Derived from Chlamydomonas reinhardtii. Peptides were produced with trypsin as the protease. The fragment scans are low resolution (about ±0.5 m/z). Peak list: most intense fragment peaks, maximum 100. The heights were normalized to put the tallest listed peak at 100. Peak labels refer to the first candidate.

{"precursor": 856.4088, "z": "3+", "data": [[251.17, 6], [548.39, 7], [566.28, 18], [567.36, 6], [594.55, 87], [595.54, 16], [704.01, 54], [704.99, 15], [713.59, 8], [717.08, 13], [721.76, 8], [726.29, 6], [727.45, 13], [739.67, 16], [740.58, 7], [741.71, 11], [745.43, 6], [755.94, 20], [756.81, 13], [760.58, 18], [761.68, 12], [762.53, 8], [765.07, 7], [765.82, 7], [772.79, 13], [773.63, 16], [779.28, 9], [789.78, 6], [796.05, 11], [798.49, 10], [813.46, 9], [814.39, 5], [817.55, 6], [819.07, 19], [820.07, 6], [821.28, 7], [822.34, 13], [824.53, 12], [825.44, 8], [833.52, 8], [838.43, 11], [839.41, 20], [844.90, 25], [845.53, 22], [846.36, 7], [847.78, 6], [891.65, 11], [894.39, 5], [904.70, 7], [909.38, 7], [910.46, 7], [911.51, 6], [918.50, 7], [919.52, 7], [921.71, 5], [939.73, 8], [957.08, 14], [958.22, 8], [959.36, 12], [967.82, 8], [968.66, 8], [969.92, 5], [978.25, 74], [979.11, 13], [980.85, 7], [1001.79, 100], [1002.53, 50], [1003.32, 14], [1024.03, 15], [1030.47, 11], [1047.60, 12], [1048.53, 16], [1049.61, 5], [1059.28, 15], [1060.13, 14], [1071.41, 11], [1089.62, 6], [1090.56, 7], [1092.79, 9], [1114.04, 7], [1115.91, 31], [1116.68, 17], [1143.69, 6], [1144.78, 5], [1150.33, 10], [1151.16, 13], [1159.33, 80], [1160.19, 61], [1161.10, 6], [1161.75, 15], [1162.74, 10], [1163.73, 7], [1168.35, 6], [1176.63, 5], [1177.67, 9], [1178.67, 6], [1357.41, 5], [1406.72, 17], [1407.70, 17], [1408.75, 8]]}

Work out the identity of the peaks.
y6 = 821.28 | y7 +P = 918.50 | y9 +GN = 1089.62 | y12 +PGY = 1406.72 | y12++ = 704.01 | y13++ +A = 739.67 | y14++ +L = 796.05 | y15++ +G = 824.53 | y19++ = 1001.79 | y20++ +D = 1059.28 | y21++ +L = 1115.91 | y22++ +S = 1159.33 | y23+++ +H = 819.07 | b2 +LH = 251.17 | b5 +SLD = 566.28 | b11 = 1090.56 | b5-H2O = 548.39 | b12-H2O = 1143.69 | b12 or b22++ = 1161.75 | b5 isotope = 567.36 | b12-H2O isotope = 1144.78 | y12 isotope = 1407.70

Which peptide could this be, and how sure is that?
LHSLDPSGLGLAPGYGNPDHYC(+57.02)AR (99%)

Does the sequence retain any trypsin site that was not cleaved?
Count: 0.

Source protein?
Acyl-CoA dehydrogenase (CHLRE_16g675850v5, A0A2K3CVE5), residues 157 to 180.